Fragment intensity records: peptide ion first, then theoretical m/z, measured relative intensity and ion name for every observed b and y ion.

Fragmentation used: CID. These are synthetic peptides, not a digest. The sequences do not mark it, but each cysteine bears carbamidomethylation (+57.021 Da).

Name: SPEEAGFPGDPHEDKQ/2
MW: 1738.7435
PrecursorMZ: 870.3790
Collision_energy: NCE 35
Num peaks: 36
275.171 1 y2
314.135 2 b3
390.198 3 y3
443.177 3 b4
463.204 1 y8 2+
511.731 1 y9 2+
514.214 6 b5
519.241 3 y4
571.236 5 b6
585.265 1 y10 2+
611.262 1 b12 2+
649.294 1 y12 2+
656.300 2 y5
675.784 1 b13 2+
713.815 3 y13 2+
718.304 40 b7
733.297 1 b14 2+
753.353 100 y6
778.337 6 y14 2+
797.344 9 b15 2+
815.357 1 b8
826.863 3 y15 2+
872.378 1 b9
925.401 3 y8
987.405 67 b10
1022.454 89 y9
1084.458 1 b11
1169.522 8 y10
1221.517 5 b12
1226.544 17 y11
1297.581 8 y12
1350.560 6 b13
1426.623 3 y13
1465.587 4 b14
1555.666 1 y14
1593.682 1 b15

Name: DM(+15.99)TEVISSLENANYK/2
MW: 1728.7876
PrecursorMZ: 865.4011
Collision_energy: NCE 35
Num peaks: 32
263.070 2 b2
310.176 6 y2
364.117 3 b3
424.219 11 y3
426.217 1 y7 2+
469.733 1 y8 2+
493.160 9 b4
495.256 8 y4
513.249 1 y9 2+
569.791 1 y10 2+
592.228 27 b5
609.299 20 y5
619.325 3 y11 2+
705.312 31 b6
734.370 3 y13 2+
738.342 31 y6
792.344 14 b7
807.888 4 y14 2+
851.426 16 y7
879.376 6 b8
938.458 33 y8
992.461 8 b9
1025.490 100 y9
1121.503 19 b10
1138.574 54 y10
1235.546 6 b11
1237.642 18 y11
1306.583 15 b12
1366.685 3 y12
1420.626 5 b13
1467.733 6 y13
1583.689 8 b14

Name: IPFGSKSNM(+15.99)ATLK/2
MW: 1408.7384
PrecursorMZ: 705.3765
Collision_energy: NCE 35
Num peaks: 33
211.144 1 b2
260.197 2 y2
347.184 1 y6 2+
358.213 3 b3
359.200 1 b7 2+
361.245 2 y3
415.234 3 b4
416.222 1 b8 2+
432.282 3 y4
489.739 1 b9 2+
498.263 1 y9 2+
502.266 3 b5
525.258 2 b10 2+
526.774 7 y10 2+
575.782 3 b11 2+
579.317 2 y5
600.308 30 y11 2+
630.361 12 b6
632.324 4 b12 2+
648.834 100 y12 2+
693.360 5 y6
717.393 2 b7
780.392 14 y7
831.436 2 b8
908.487 5 y8
978.471 3 b9
995.519 4 y9
1049.508 3 b10
1052.541 14 y10
1150.556 7 b11
1199.609 15 y11
1263.640 9 b12
1296.662 1 y12

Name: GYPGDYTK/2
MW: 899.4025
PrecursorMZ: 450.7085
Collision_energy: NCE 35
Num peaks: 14
147.113 1 y1
221.092 10 b2
248.160 1 y2
318.145 1 b3
340.666 100 y6 2+
375.166 1 b4
411.224 1 y3
422.198 1 y7 2+
490.193 1 b5
526.251 1 y4
583.272 2 y5
653.257 1 b6
680.325 36 y6
754.304 1 b7

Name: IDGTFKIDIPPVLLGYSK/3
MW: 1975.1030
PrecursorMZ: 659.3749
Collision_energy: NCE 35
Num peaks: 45
199.108 1 y3 2+
229.118 2 b2
234.145 1 y2
284.160 1 y5 2+
286.140 1 b3
331.679 1 b6 2+
340.703 1 y6 2+
387.187 1 b4
388.221 1 b7 2+
390.237 1 y7 2+
397.208 1 y3
438.763 2 y8 2+
445.735 2 b8 2+
454.230 7 y4
487.289 100 y9 2+
502.277 3 b9 2+
534.256 1 b5
550.803 13 b10 2+
567.314 4 y5
599.329 2 b11 2+
601.345 1 y11 2+
648.864 3 b12 2+
662.351 1 b6
680.398 4 y6
705.406 5 b13 2+
721.935 1 y13 2+
761.948 4 b14 2+
775.435 1 b7
779.466 2 y7
790.458 2 b15 2+
795.469 2 y14 2+
845.993 1 y15 2+
871.990 1 b16 2+
874.503 15 y16 2+
876.519 23 y8
890.462 6 b8
915.506 1 b17 2+
973.572 13 y9
1003.546 41 b9
1086.656 1 y10
1100.599 1 b10
1197.651 1 b11
1201.683 1 y11
1296.720 1 b12
1314.767 1 y12

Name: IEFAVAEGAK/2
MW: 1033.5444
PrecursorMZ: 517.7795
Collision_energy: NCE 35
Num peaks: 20
147.113 1 y1
218.150 1 y2
243.134 34 b2
275.171 2 y3
323.182 1 y7 2+
390.202 7 b3
396.716 5 y8 2+
404.214 4 y4
461.237 8 y9 2+
461.239 8 b4
475.251 15 y5
560.308 7 b5
574.320 14 y6
631.345 3 b6
645.357 17 y7
760.388 2 b7
792.425 100 y8
817.409 1 b8
888.446 2 b9
921.468 5 y9

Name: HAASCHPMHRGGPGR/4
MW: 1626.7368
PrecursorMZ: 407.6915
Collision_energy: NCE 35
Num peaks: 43
165.100 1 y3 2+
175.119 1 y1
184.090 1 b4 2+
209.103 6 b2
246.137 1 y7 3+
254.443 1 b7 3+
264.105 1 b5 2+
280.140 1 b3
289.817 1 y8 3+
298.123 1 b8 3+
300.172 2 y6 2+
322.168 44 y9 3+
329.193 4 y3
332.635 11 b6 2+
343.810 1 b9 3+
367.172 1 b4
367.854 4 y10 3+
368.702 10 y7 2+
386.215 1 y4
395.843 4 b10 3+
414.850 1 b11 3+
421.198 1 y11 3+
434.222 7 y8 2+
443.236 3 y5
446.681 1 b8 2+
450.208 4 y12 3+
466.208 1 b13 3+
473.888 22 y13 3+
482.748 100 y9 2+
485.216 1 b14 3+
497.567 31 y14 3+
515.211 1 b9 2+
527.203 8 b5
551.278 3 y10 2+
593.261 1 b10 2+
621.772 1 b11 2+
631.293 1 y11 2+
650.283 1 b12 2+
664.262 7 b6
674.809 1 y12 2+
710.328 1 y13 2+
727.320 1 b14 2+
892.355 1 b8

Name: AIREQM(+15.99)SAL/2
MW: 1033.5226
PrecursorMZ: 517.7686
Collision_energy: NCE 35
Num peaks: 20
185.128 1 b2
203.139 3 y2
290.171 3 y3
299.669 1 b5 2+
341.230 10 b3
373.187 2 b6 2+
416.703 10 b7 2+
425.708 2 y7 2+
437.206 3 y4
452.221 100 b8 2+
470.272 2 b4
482.250 2 y8 2+
565.265 1 y5
598.331 6 b5
694.308 4 y6
745.366 11 b6
832.398 8 b7
850.409 5 y7
903.435 14 b8
963.493 1 y8